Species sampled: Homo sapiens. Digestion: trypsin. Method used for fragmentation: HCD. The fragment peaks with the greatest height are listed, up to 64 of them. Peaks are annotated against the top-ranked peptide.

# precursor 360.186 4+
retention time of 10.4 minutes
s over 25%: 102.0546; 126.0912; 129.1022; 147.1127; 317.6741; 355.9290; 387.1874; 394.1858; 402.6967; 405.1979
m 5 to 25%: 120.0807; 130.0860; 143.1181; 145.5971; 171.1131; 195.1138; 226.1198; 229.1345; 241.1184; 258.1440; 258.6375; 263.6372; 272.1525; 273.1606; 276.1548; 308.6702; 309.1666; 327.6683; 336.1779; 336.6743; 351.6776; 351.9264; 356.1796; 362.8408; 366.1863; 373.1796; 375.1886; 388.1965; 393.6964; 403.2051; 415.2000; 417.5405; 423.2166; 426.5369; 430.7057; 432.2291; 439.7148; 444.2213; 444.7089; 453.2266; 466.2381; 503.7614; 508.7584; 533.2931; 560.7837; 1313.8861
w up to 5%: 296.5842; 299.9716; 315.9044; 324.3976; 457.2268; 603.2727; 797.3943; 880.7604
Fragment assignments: 129.10 (y1-H2O), 317.67 (y5 2+), 355.93 (prec-NH3 4+), 394.19 (b6-NH3 2+), 405.20 (y3), 147.11 (y1), 387.19 (y3-H2O), 102.05 (immonium E), 402.70 (b6 2+), 258.14 (y2-H2O), 533.29 (y4), 120.08 (immonium F), 356.18 (prec-NH3 4+ M+1), 430.71 (y7-H2O 2+), 276.15 (y2), 375.19 (y6 2+), 130.09 (y1-NH3), 439.71 (y7 2+), 415.20 (b3-NH3), 336.67 (b5-NH3 2+), 308.67 (y5-H2O 2+), 432.23 (b3), 503.76 (y8 2+), 423.22 (y10 3+), 171.11 (b1), 388.20 (b9 3+), 309.17 (y5-NH3 2+), 444.22 (b7-H2O 2+), 143.12 (a1), 258.64 (y4-NH3 2+), 508.76 (b8-NH3 2+), 444.71 (b7-NH3 2+), 272.15 (b4-NH3 2+), 453.23 (b7 2+), 366.19 (y6-H2O 2+), 560.78 (y9 2+), 336.18 (y8 3+), 393.70 (b6-H2O 2+)
Sequence: (+42.01)-KFNKEDTKEEK [firm]
Chemical formula: C62H100N16O23
Matched intensity: 75%
Protein match: Serpin B3 (SERPINB3, P29508)
Location: 189-199
Species: Homo sapiens
Precursor neutral mass: 1436.715 Da
Order not fixed by the main ion series: none